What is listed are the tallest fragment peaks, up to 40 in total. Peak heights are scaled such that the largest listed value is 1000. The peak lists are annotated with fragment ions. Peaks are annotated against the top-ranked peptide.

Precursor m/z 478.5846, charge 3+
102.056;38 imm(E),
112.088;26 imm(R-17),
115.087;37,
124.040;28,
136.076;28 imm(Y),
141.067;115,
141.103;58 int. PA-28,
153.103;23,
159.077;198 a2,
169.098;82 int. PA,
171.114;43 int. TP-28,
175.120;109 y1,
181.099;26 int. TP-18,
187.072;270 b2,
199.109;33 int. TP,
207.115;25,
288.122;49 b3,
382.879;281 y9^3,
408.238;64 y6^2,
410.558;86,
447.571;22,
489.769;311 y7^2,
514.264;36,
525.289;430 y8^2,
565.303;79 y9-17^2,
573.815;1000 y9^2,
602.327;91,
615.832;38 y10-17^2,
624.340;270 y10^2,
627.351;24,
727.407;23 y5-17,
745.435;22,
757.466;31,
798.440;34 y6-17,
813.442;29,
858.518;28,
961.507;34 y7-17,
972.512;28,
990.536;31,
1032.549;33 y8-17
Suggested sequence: GETPAYANWLRR
How sure: 0.99
Modified residues: none | Formula: C64H96N20O18 | Theoretical neutral mass: 1432.7211 Da | Mass error: +7.5 ppm | Source protein: Branched-chain-amino-acid aminotransferase (ilvE, A0A4P6HRL7) | Residues: 294-305 | Neutral mass: 1432.732 Da | Order not fixed by the main ion series: G1-E2, A7-R11

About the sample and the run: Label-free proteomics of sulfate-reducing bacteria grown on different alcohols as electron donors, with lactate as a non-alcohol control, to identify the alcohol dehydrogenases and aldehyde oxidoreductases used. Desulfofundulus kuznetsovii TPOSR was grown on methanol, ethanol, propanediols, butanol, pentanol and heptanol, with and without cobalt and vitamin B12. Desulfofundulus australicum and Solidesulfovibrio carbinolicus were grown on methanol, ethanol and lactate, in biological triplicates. Digestion: trypsin. How were the spectra acquired? On Orbitrap Exploris 480, using HCD.